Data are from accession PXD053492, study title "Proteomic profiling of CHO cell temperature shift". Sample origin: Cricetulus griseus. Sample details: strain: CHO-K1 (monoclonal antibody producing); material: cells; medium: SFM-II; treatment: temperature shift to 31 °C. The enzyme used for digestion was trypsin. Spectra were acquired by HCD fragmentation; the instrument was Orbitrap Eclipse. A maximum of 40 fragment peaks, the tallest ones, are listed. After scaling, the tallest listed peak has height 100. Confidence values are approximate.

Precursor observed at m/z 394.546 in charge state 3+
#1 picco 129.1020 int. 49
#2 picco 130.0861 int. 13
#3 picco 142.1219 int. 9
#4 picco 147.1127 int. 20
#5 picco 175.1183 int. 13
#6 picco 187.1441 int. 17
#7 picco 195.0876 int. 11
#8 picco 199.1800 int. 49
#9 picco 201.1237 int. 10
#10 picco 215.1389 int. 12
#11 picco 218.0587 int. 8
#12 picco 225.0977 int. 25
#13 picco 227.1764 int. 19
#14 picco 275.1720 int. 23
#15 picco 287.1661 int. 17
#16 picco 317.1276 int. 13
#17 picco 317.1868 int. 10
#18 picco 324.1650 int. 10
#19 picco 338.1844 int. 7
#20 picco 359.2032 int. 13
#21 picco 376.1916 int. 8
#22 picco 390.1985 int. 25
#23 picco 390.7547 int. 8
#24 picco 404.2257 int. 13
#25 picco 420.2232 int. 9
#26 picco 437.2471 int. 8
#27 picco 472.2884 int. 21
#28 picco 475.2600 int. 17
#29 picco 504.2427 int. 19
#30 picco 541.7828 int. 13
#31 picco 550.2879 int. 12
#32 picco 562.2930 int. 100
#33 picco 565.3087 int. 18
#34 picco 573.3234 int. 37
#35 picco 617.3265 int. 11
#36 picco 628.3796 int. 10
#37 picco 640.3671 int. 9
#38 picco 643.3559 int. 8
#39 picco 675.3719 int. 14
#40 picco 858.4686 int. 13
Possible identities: {"VSHLQLNN(+0.98)GAK": "99%"}
Modifications: deamidation on N8
Calculated monoisotopic mass: 1180.6200 Da
Share of listed intensity explained: 33%
Protein: aldose reductase (Akr1b1, G3HH30)
Taxon: Cricetulus griseus
Neutral mass: 1180.616 Da
Residues whose order the peaks leave open: S2-H3, G9-A10
Interpreted peaks:
  147.1127 y1
  275.1720 y3
  390.1985 y4
  504.2427 y5
  617.3265 y6
  858.4686 y8
  541.7828 y10 2+
  324.1650 b3
  437.2471 b4
  565.3087 b5
  129.1020 y1-H2O
  130.0861 y1-NH3
  201.1237 y2-NH3
  338.1844 int. SHL